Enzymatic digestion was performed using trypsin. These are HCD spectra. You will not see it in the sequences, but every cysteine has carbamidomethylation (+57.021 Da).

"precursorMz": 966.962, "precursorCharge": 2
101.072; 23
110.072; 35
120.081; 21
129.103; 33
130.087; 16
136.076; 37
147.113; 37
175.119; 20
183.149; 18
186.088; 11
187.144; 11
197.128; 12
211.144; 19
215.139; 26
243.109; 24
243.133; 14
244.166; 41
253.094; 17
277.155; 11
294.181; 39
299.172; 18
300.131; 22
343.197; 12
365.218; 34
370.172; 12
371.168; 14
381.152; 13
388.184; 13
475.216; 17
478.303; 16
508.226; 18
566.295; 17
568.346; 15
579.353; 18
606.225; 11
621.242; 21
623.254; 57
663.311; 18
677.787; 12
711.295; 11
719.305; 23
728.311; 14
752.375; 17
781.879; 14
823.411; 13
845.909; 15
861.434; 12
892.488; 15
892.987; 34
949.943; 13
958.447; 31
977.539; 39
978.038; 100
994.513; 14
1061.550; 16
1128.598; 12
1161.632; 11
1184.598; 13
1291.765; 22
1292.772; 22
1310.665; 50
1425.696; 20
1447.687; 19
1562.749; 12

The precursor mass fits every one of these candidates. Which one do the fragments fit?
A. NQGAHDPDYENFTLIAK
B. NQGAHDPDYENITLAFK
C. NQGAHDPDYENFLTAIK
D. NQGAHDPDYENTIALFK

(B)

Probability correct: 0.99
Annotation: immonium Q 101.072, immonium H 110.072, immonium F 120.081, y1-H2O 129.103, y1-NH3 130.087, immonium Y 136.076, y1 147.113, int(QG) 186.088, int(IT-CO) 187.144, int(IT-H2O) 197.128, int(IT) 215.139, b2 243.109, int(HD) 253.094, y2-NH3 277.155, y2 294.181, b3 300.131, y3 365.218, b4 371.168, int(GAHD) 381.152, y4 478.303, b5 508.226, y5 579.353, b6-NH3 606.225, b11++ 621.242, b6 623.254, b12++ 677.787, b13-H2O++ 719.305, b13++ 728.311, y13++ 781.879, y15++ 845.909, precursor-NH3++ 958.447, y11 1310.665, y12 1425.696, y13 1562.749